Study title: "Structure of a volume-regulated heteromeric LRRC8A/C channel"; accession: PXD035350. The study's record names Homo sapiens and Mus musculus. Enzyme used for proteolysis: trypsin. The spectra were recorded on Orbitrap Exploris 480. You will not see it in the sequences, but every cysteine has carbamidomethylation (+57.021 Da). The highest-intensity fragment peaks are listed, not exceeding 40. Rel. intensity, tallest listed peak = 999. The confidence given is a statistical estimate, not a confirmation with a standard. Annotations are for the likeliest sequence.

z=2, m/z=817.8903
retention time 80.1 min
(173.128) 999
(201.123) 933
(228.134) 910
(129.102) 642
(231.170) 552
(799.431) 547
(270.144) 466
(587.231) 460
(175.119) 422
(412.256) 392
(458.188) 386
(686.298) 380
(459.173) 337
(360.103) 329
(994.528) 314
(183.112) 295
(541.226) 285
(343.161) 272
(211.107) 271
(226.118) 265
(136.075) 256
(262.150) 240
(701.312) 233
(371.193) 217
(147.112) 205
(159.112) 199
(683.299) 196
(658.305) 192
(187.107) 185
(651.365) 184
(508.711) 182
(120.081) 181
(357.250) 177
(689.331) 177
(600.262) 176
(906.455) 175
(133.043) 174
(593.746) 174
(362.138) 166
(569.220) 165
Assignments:
b2-NH3	211.107
b2	228.134
y2	231.170
b3	343.161
internal DDE	360.103
b4	458.188
internal DDEV	459.173
b5-H2O	569.220
b5	587.231
a6	658.305
b6	686.298
Sequences that fit:
- VQDDEVGDGTTSVTVL (0.90)
Calculated mass: 1633.7683 Da
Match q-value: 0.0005
Measured neutral mass: 1633.766 Da
Residues whose order the peaks leave open: V1-Q2, G7-T14, V15-L16